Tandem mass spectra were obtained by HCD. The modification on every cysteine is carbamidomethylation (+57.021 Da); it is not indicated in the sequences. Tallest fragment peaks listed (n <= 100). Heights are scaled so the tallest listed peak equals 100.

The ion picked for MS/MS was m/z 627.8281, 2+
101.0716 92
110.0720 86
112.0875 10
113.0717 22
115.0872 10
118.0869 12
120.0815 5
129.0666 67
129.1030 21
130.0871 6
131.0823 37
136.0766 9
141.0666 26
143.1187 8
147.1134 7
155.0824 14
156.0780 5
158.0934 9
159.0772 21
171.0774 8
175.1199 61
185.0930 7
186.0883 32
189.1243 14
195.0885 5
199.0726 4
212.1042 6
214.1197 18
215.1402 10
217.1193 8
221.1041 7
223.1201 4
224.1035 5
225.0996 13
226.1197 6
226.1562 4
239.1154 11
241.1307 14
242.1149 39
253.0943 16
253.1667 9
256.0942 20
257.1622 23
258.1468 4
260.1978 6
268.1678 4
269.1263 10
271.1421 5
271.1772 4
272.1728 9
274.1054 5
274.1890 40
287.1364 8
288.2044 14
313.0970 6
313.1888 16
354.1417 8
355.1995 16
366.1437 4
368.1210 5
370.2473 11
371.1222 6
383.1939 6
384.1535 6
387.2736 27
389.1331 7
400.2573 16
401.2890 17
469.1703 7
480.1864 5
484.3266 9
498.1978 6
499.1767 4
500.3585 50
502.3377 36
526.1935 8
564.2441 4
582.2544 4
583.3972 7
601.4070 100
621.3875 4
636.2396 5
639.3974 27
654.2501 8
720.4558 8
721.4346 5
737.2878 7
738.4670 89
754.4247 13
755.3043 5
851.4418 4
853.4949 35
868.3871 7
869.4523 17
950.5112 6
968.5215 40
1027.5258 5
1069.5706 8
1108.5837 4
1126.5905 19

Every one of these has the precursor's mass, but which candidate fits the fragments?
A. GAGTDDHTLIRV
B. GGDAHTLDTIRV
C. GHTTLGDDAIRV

A, which is GAGTDDHTLIRV. Number of matched b and y ions: 16 for A, 4 for B and 5 for C.

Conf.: confident
Interpreted peaks: y1 +V = 118.0869, y2 +R = 274.1890, y3 +I = 387.2736, y4 +L = 500.3585, y5 +T = 601.4070, y6 +H = 738.4670, y7 +D = 853.4949, y8 +D = 968.5215, y9 +T = 1069.5706, y10 +G = 1126.5905, b2 +GA = 129.0666, b3 +G = 186.0883, b4 +T = 287.1364, b7 +DDH = 654.2501, b8 +T = 755.3043, b9 +L = 868.3871, y2-NH3 = 257.1622, y3-NH3 = 370.2473, y5-H2O = 583.3972, y6-H2O = 720.4558, y6-NH3 = 721.4346, y8-H2O = 950.5112, y10-H2O = 1108.5837, b4-H2O = 269.1263, b5-H2O = 384.1535, b6-H2O = 499.1767, b7-H2O = 636.2396, b8-H2O = 737.2878, a2 = 101.0716, a3 = 158.0934, int(GT-CO) = 131.0823, int(GT-H2O) = 141.0666, int(GT) = 159.0772, int(TL) = 215.1402, int(HT-H2O) = 221.1041, int(DH-CO) = 225.0996, int(HT) = 239.1154, int(DH) = 253.0943, int(GTD-H2O) = 256.0942, int(GTD) = 274.1054, int(DHT) = 354.1417, int(DDH) = 368.1210, int(GTDD) = 389.1331, int(TDDH) = 469.1703, int(TLIR) = 484.3266, H immonium = 110.0720, R-NH3 immonium = 112.0875